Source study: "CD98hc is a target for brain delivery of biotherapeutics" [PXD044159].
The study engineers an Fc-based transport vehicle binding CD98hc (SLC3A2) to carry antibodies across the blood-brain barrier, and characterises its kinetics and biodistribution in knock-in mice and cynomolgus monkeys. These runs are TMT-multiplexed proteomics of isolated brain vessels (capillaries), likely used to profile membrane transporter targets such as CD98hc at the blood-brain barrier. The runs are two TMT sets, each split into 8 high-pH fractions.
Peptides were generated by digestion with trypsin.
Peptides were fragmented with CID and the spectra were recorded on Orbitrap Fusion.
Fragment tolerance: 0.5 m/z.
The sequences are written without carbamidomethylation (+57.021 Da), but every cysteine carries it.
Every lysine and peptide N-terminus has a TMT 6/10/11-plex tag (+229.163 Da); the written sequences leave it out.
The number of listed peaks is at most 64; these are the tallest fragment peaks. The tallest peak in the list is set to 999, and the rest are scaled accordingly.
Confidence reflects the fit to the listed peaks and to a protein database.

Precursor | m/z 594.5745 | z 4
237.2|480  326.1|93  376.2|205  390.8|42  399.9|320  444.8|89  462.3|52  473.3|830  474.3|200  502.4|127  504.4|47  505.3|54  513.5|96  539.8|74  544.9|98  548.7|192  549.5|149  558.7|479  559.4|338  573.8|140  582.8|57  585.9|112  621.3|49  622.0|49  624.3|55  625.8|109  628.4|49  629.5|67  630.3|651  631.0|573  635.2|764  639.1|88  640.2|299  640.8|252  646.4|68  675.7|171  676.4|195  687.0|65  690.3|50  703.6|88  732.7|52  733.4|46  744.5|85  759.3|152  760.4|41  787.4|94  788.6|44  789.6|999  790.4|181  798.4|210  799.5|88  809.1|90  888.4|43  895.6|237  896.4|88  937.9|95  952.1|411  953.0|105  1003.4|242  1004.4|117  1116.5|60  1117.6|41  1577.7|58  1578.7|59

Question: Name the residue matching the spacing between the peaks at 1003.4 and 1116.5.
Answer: Measured gap 113.1 versus residue mass 113.1: a match to leucine or isoleucine (L/I).

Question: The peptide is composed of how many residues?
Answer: 17 residues long.

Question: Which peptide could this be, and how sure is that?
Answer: {"AEESIEDIYANIPDLPK": "firm"}

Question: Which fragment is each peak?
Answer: 789.6 -> b12++, 473.3 -> y2, 630.3 -> y9++, 237.2 -> y2++, 558.7 -> b8++, 952.1 -> b15++, 399.9 -> y5++, 640.2 -> b9++, 1003.4 -> b7, 895.6 -> b14++, 798.4 -> y5, 376.2 -> y1, 474.3 -> y2 iso1, 548.7 -> y8++, 675.7 -> b10++, 759.3 -> b5, 502.4 -> b7++, 1004.4 -> b7 iso1, 513.5 -> y7++, 809.1 -> y12++, 444.8 -> b6++, 799.5 -> y5 iso1, 744.5 -> y11++, 539.8 -> y8-H2O++, 646.4 -> b4, 687.0 -> y10++, 1116.5 -> b8, 1578.7 -> b12 iso1, 1577.7 -> b12, 732.7 -> b11++, 628.4 -> b4-H2O, 621.3 -> y9-H2O++, 888.4 -> b6, 760.4 -> b5 iso1, 1117.6 -> b8 iso1

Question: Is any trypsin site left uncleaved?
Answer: It has none.

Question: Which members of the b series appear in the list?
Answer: b4, b5, b6, b7, b8, b9, b10, b11, b12, b14 and b15.

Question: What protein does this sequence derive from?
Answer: Palmdelphin (PALMD, Q9NP74), residues 132 to 148.

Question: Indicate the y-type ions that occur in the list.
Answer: y1, y2, y5, y7, y8, y9, y10, y11 and y12.